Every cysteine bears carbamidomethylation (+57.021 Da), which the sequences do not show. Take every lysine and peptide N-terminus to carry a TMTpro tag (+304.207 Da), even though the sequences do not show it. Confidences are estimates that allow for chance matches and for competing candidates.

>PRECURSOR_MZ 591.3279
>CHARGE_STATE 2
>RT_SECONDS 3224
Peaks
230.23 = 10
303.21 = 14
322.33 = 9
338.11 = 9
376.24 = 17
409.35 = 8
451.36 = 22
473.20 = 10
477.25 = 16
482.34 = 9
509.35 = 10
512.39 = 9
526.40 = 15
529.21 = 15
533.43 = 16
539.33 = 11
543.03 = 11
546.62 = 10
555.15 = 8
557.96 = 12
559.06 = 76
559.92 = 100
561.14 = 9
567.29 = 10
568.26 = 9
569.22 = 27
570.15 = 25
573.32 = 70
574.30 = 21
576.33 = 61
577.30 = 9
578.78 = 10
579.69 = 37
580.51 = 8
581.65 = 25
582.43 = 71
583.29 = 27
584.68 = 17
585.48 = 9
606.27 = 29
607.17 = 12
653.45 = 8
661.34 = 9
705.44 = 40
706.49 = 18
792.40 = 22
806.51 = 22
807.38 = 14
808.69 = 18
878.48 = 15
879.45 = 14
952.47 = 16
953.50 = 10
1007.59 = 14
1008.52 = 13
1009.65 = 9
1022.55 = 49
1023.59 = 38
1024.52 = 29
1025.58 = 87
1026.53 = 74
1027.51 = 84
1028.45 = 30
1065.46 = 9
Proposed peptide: ATEVSSQR, firm, 99%
Molecular formula: C42[13C]7H85N13[15N]2O18; Theoretical neutral mass: 1180.6373 Da; Explained intensity: 22%; Bond coverage: 5 of 7; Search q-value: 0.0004; Taxon: Homo sapiens; Residues whose order the peaks leave open: T2-E3, V4-S5
Fragment matches:
m/z 303.21: y2
m/z 576.33: y5
m/z 806.51: y7
m/z 376.24: b1
m/z 606.27: b3
m/z 792.40: b5
m/z 1007.59: b7
m/z 477.25: y4 or b2
m/z 705.44: y6 or b4
m/z 582.43: prec-H2O^2+
m/z 577.30: y5 13C
m/z 607.17: b3 13C
m/z 807.38: y7 13C

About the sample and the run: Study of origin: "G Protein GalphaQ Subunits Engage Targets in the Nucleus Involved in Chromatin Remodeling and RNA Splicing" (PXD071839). The origin of the sample is Homo sapiens. Conditions of this sample: strain: HEK293A; material: cells; extract: streptavidin pulldown of biotinylated proteins; multiplexed conditions: Galphaq(Q209L)-TurboID, Galphaq(wild type)-TurboID, TurboID-CaaX control. Digested with trypsin. Instrument = Orbitrap Fusion; fragmentation = CID. Low-resolution MS/MS; allow 0.5 m/z on fragment masses.